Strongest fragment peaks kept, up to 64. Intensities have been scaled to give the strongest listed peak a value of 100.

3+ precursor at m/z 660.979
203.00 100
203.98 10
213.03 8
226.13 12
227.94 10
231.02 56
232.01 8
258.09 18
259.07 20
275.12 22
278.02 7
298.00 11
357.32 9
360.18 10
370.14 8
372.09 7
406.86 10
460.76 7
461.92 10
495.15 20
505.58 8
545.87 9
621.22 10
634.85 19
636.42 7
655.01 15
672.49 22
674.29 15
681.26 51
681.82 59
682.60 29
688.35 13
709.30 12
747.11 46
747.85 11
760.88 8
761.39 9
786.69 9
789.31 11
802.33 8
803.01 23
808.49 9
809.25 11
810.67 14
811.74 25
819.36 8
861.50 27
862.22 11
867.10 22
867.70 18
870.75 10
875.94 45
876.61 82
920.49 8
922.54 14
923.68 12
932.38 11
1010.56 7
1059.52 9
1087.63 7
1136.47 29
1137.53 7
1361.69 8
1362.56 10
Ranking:
* TEEEMPKGFEETQAVQK 0.99
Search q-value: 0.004 | Measured neutral mass: 1979.915 Da | Peptide ends: one end was not made by the enzyme
Matched peaks:
203.00 100 a2
203.98 10 ?
213.03 8 b2-H2O
226.13 12 ?
227.94 10 ?
231.02 56 b2
232.01 8 ?
258.09 18 y2-NH3
259.07 20 ?
275.12 22 y2
278.02 7 ?
298.00 11 ?
357.32 9 ?
360.18 10 b3
370.14 8 ?
372.09 7 ?
406.86 10 ?
460.76 7 ?
461.92 10 ?
495.15 20 ?
505.58 8 ?
545.87 9 ?
621.22 10 ?
634.85 19 ?
636.42 7 ?
655.01 15 prec-H2O³⁺
672.49 22 ?
674.29 15 y6
681.26 51 ?
681.82 59 y12²⁺
682.60 29 ?
688.35 13 ?
709.30 12 ?
747.11 46 y13²⁺
747.85 11 ?
760.88 8 ?
761.39 9 ?
786.69 9 ?
789.31 11 ?
802.33 8 y14-H2O²⁺
803.01 23 ?
808.49 9 ?
809.25 11 ?
810.67 14 ?
811.74 25 y14²⁺
819.36 8 ?
861.50 27 ?
862.22 11 ?
867.10 22 ?
867.70 18 ?
870.75 10 ?
875.94 45 y15²⁺
876.61 82 ?
920.49 8 ?
922.54 14 ?
923.68 12 ?
932.38 11 y8
1010.56 7 ?
1059.52 9 ?
1087.63 7 ?
1136.47 29 y10
1137.53 7 y10 iso1
1361.69 8 y12
1362.56 10 ?

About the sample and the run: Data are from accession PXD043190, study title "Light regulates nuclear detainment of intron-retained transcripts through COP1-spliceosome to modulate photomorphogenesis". Sample from Arabidopsis thaliana. The study asks how light and the E3 ligase COP1 control intron retention and nuclear detainment of intron-retained transcripts through the spliceosome during Arabidopsis seedling photomorphogenesis. For this proteomics part, tagged dominant cop1-6 suppressor proteins (DCS1–DCS6) were immunoprecipitated from overexpression lines, and co-purified proteins were identified to define the DCS interactomes and their links to the spliceosome. Conditions of this sample: genotype: DCS6 overexpression (YFP tag); treatment: immunoprecipitation bait DCS6 (YFP tag). enzyme=trypsin. Fragment spectra were generated by HCD and measured on Orbitrap Fusion. Fragment tolerance: 0.5 m/z.